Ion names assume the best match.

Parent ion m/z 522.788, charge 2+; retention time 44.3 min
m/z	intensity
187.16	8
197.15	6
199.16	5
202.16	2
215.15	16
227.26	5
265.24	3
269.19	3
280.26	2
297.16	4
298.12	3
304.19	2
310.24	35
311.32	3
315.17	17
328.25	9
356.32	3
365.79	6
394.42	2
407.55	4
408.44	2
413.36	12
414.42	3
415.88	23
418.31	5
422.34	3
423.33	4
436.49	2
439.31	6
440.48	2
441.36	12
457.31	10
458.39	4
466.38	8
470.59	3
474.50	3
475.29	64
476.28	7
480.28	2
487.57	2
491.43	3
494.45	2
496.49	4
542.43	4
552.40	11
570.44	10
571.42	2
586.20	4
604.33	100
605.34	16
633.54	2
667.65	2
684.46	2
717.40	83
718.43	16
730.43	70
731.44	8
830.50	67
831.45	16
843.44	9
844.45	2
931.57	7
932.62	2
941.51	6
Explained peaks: 187.16 -> a2 | 197.15 -> b2-H2O | 215.15 -> b2 | 304.19 -> y2 | 310.24 -> b3-H2O | 328.25 -> b3 | 413.36 -> a4 | 415.88 -> y7++ | 418.31 -> y3 | 423.33 -> b4-H2O | 441.36 -> b4 | 457.31 -> y4-H2O or y8-H2O++ | 466.38 -> y8++ | 475.29 -> y4 | 476.28 -> y4 isotope | 542.43 -> a5 | 552.40 -> b5-H2O | 570.44 -> b5 | 571.42 -> b5 isotope | 604.33 -> y5 | 605.34 -> y5 isotope | 717.40 -> y6 | 718.43 -> y6 isotope | 830.50 -> y7 | 831.45 -> y7 isotope | 931.57 -> y8 | 932.62 -> y8 isotope
ID: ITIIEGNER
Certainty: confident, 99%
Calculated mass: 1043.5611 Da
Share of listed intensity explained: 73%
Bonds covered: 7 of 8
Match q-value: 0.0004
Order not shown by the fragments: E8-R9

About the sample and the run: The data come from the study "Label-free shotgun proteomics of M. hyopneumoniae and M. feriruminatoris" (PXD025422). Species listed for the study: Mesomycoplasma hyopneumoniae 232 and Mycoplasma feriruminatoris. Conditions of this sample: strain: 232; material: cells; medium: Hayflick medium without glucose with 0.5% sodium pyruvate; time: 48 h growth. The sample was digested using trypsin. MS2 spectra: CID, acquired on LTQ Orbitrap Velos. MS2 resolution: low (0.5 m/z tolerance).